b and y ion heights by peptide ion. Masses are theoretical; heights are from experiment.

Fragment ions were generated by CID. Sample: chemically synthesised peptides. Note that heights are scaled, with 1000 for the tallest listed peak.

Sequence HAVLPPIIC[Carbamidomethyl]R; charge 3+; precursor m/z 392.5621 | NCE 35
168.078  2 (y2++)
175.119  31 (y1)
209.103  13 (b2)
211.132  27 (b4++)
224.620  111 (y3++)
259.658  502 (b5++)
281.163  13 (y4++)
308.172  1000 (b3)
308.184  1000 (b6++)
329.689  127 (y5++)
335.150  158 (y2)
364.726  503 (b7++)
378.215  505 (y6++)
421.256  568 (b4)
421.268  568 (b8++)
434.757  22 (y7++)
448.234  677 (y3)
484.292  12 (y8++)
501.284  39 (b9++)
518.309  175 (b5)
561.318  303 (y4)
615.361  10 (b6)
658.370  297 (y5)
728.445  95 (b7)
755.423  1 (y6)

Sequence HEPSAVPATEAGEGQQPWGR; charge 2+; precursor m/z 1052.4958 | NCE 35
364.162  2 (b3)
418.220  2 (y3)
451.194  2 (b4)
510.243  2 (b10++)
515.273  54 (y4)
522.231  21 (b5)
607.781  3 (y11++)
621.299  204 (b6)
638.794  3 (b13++)
643.331  20 (y5)
658.305  2 (y12++)
693.823  1 (y13++)
718.352  4 (b7)
742.350  57 (y14++)
771.390  9 (y6)
789.389  13 (b8)
791.884  9 (y15++)
827.403  1 (y16++)
828.411  80 (y7)
843.890  1 (b17++)
890.437  7 (b9)
919.445  366 (y18++)
957.454  13 (y8)
983.966  17 (y19++)
1014.475  56 (y9)
1019.479  35 (b10)
1085.512  67 (y10)
1090.516  22 (b11)
1147.538  7 (b12)
1214.555  33 (y11)
1276.580  40 (b13)
1315.603  45 (y12)
1333.602  3 (b14)
1386.640  23 (y13)
1461.661  15 (b15)
1483.692  1000 (y14)
1582.761  69 (y15)
1589.719  45 (b16)
1653.798  22 (y16)
1740.830  7 (y17)
1837.883  327 (y18)
1872.851  12 (b18)
1929.873  7 (b19)
1966.925  5 (y19)

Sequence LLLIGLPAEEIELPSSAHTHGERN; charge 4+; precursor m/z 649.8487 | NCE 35
227.175  167 (b2)
238.117  2 (y4++)
238.449  2 (y6+++)
284.135  26 (y7+++)
289.162  4 (y2)
306.646  4 (y5++)
336.825  7 (y9+++)
340.259  230 (b3)
357.170  8 (y6++)
398.187  139 (y11+++)
418.204  7 (y3)
425.699  90 (y7++)
435.881  58 (y12+++)
453.344  140 (b4)
461.218  27 (y8++)
475.226  17 (y4)
504.734  30 (y9++)
510.365  101 (b5)
516.590  49 (y14+++)
548.250  34 (y10++)
559.604  16 (y15+++)
596.776  679 (y11++)
612.285  63 (y5)
623.449  309 (b6)
626.298  31 (y17+++)
653.318  36 (y12++)
658.649  900 (y18+++)
696.343  254 (y19+++)
713.333  20 (y6)
717.840  504 (y13++)
720.502  15 (b7)
727.063  10 (b21+++)
770.078  3 (b22+++)
774.382  114 (y14++)
790.740  1000 (y22+++)
791.539  491 (b8)
828.434  24 (y23+++)
838.903  49 (y15++)
850.391  13 (y7)
903.424  27 (y16++)
920.582  24 (b9)
921.429  27 (y8)
938.943  42 (y17++)
942.527  12 (b18++)
1008.461  13 (y9)
1049.624  114 (b10)
1061.581  1 (b20++)
1090.092  4 (b21++)
1095.493  5 (y10)
1129.064  1 (y21++)
1154.613  1 (b22++)
1162.708  19 (b11)
1185.606  4 (y22++)
1192.545  5 (y11)
1291.751  86 (b12)
1305.629  1 (y12)
1404.835  12 (b13)
1434.672  1 (y13)

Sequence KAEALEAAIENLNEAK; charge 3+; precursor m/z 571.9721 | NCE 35
165.095  1 (b3++)
174.100  1 (y3++)
200.139  13 (b2)
200.613  13 (b4++)
218.150  85 (y2)
231.121  5 (y4++)
257.155  5 (b5++)
287.663  4 (y5++)
321.676  15 (b6++)
329.182  69 (b3)
344.685  39 (y6++)
347.193  84 (y3)
392.714  388 (b8++)
400.219  80 (b4)
409.206  116 (y7++)
461.235  387 (y4)
501.267  78 (y9++)
513.777  372 (b10++)
536.785  50 (y10++)
574.320  5 (y5)
601.307  33 (y11++)
627.340  294 (b12++)
642.346  130 (b6)
657.849  132 (y12++)
684.362  94 (b13++)
688.362  497 (y6)
693.367  8 (y13++)
713.383  360 (b7)
757.888  39 (y14++)
784.402  1000 (b15++)
784.420  1000 (b8)
793.407  16 (y15++)
817.405  627 (y7)
897.504  182 (b9)
930.489  153 (y8)
1001.526  19 (y9)
1026.547  36 (b10)
1072.563  6 (y10)
1140.589  15 (b11)
1253.674  3 (b12)
1314.690  1 (y12)
1385.727  1 (y13)

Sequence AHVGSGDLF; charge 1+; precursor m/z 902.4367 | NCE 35
308.172  128 (b3)
365.193  40 (b4)
394.197  7 (y3)
451.219  5 (y4)
452.225  35 (b5)
509.247  41 (b6)
538.251  13 (y5)
595.272  74 (y6)
624.274  391 (b7)
694.341  485 (y7)
737.358  1000 (b8)
831.400  65 (y8)

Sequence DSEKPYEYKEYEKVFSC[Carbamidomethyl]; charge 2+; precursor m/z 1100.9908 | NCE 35
332.109  19 (b3)
413.149  126 (y3)
460.204  46 (b4)
506.717  4 (b8++)
512.217  65 (y4)
557.257  97 (b5)
570.764  11 (b9++)
635.285  11 (b10++)
640.312  302 (y5)
676.813  7 (y10++)
716.817  32 (b11++)
741.334  24 (y11++)
769.355  157 (y6)
822.866  86 (y12++)
849.362  234 (b7)
871.393  123 (y13++)
894.920  483 (b14++)
932.418  287 (y7)
935.440  345 (y14++)
968.454  678 (b15++)
1011.970  732 (b16++)
1061.461  248 (y8)
1140.521  245 (b9)
1189.556  264 (y9)
1269.563  201 (b10)
1352.619  459 (y10)
1432.627  193 (b11)
1481.662  142 (y11)
1561.669  322 (b12)
1644.725  248 (y12)
1689.764  257 (b13)
1741.778  1000 (y13)
1788.833  250 (b14)
1869.873  8 (y14)
1935.901  27 (b15)
1998.915  1 (y15)

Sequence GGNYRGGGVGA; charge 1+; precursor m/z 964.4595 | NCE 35
303.166  37 (y4)
360.188  28 (y5)
392.156  125 (b4)
417.209  126 (y6)
548.258  1000 (b5)
573.310  195 (y7)
605.279  150 (b6)
662.300  94 (b7)
719.322  129 (b8)
736.374  434 (y8)
818.390  218 (b9)
850.417  207 (y9)
875.412  795 (b10)
907.438  75 (y10)

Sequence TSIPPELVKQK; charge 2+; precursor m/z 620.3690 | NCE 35
189.087  6 (b2)
275.171  10 (y2)
302.171  7 (b3)
308.213  2 (y5++)
399.224  7 (b4)
403.266  16 (y3)
421.261  24 (y7++)
469.787  1000 (y8++)
483.287  10 (b9++)
496.277  8 (b5)
502.335  14 (y4)
526.329  121 (y9++)
547.316  16 (b10++)
569.845  35 (y10++)
615.419  3 (y5)
625.319  3 (b6)
738.403  9 (b7)
744.461  10 (y6)
837.472  30 (b8)
841.514  70 (y7)
938.567  367 (y8)
965.567  10 (b9)
1051.651  8 (y9)
1093.625  22 (b10)
1138.683  1 (y10)

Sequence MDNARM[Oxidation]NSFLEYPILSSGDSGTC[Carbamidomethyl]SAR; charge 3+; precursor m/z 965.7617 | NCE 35
326.148  13 (y6++)
333.188  42 (y3)
361.118  6 (b3)
368.149  9 (b6++)
425.171  12 (b7++)
427.177  33 (y8++)
432.155  13 (b4)
493.219  109 (y4)
499.204  13 (y10++)
542.221  30 (b9++)
588.256  39 (b5)
594.266  69 (y5)
598.763  76 (b10++)
599.262  103 (y12++)
651.288  246 (y6)
663.284  202 (b11++)
704.330  512 (y14++)
735.291  29 (b6)
738.320  286 (y7)
744.816  263 (b12++)
785.862  219 (y15++)
793.342  189 (b13++)
849.334  180 (b7)
849.884  180 (b14++)
850.383  387 (y16++)
853.347  357 (y8)
906.426  805 (b15++)
906.925  805 (y17++)
910.368  901 (y9)
936.366  251 (b8)
949.942  230 (b16++)
980.459  83 (y18++)
993.458  27 (b17++)
997.400  551 (y10)
1021.969  84 (b18++)
1079.483  250 (b19++)
1083.435  180 (b9)
1084.432  1000 (y11)
1122.999  79 (b20++)
1151.509  89 (b21++)
1196.519  146 (b10)
1197.516  444 (y12)
1202.033  62 (b22++)
1232.565  40 (y22++)
1282.049  48 (b23++)
1310.600  95 (y13)
1325.561  252 (b11)
1325.565  252 (b24++)
1361.083  33 (b25++)
1382.619  12 (y25++)
1407.653  488 (y14)
1488.625  355 (b12)
1570.717  39 (y15)
1585.677  4 (b13)
1698.761  25 (b14)
1699.759  29 (y16)
1811.845  3 (b15)
1812.843  11 (y17)
1985.910  2 (b17)

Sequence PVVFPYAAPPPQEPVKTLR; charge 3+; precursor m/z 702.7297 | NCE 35
197.128  6 (b2)
288.203  1 (y2)
296.197  173 (b3)
357.237  15 (y6++)
389.251  2 (y3)
421.758  3 (y7++)
443.265  242 (b4)
485.788  1 (y8++)
517.346  17 (y4)
534.314  29 (y9++)
540.318  32 (b5)
582.840  43 (y10++)
616.414  14 (y5)
631.367  1000 (y11++)
666.885  299 (y12++)
703.381  1 (b6)
713.467  24 (y6)
774.419  64 (b7)
783.936  72 (y14++)
842.509  14 (y7)
845.456  227 (b8)
859.469  11 (b16++)
942.508  13 (b9)
966.535  7 (b18++)
970.568  6 (y8)
1005.065  33 (y18++)
1039.561  3 (b10)
1067.621  25 (y9)
1136.614  2 (b11)
1164.674  28 (y10)
1261.726  49 (y11)
1264.672  3 (b12)
1332.763  6 (y12)
1393.715  4 (b13)
1403.801  3 (y13)
1490.768  1 (b14)
1566.864  1 (y14)
1663.917  1 (y15)

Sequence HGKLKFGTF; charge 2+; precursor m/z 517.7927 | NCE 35
166.086  181 (y1)
195.088  50 (b2)
267.134  54 (y2)
300.163  10 (y5++)
323.183  48 (b3)
324.155  30 (y3)
356.219  32 (b6++)
356.705  34 (y6++)
420.753  162 (y7++)
435.253  1000 (b8++)
436.267  394 (b4)
449.263  49 (y8++)
471.224  54 (y4)
564.362  43 (b5)
599.319  48 (y5)
711.430  22 (b6)
712.403  181 (y6)
768.452  23 (b7)
840.498  53 (y7)
869.499  154 (b8)
897.519  74 (y8)

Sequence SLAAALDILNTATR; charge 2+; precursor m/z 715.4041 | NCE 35
201.123  3 (b2)
272.160  53 (b3)
276.167  217 (y2)
343.198  51 (b4)
347.204  131 (y3)
394.735  2 (y7++)
414.235  119 (b5)
448.251  226 (y4)
452.248  1 (y8++)
508.790  8 (y9++)
527.319  182 (b6)
544.309  159 (y10++)
562.294  1000 (y5)
579.828  22 (y11++)
615.346  96 (y12++)
642.346  208 (b7)
671.888  10 (y13++)
675.378  580 (y6)
755.430  370 (b8)
788.462  214 (y7)
868.514  588 (b9)
903.489  604 (y8)
982.557  129 (b10)
1016.573  342 (y9)
1083.604  118 (b11)
1087.611  166 (y10)
1154.642  154 (b12)
1158.648  55 (y11)
1229.685  29 (y12)
1255.689  56 (b13)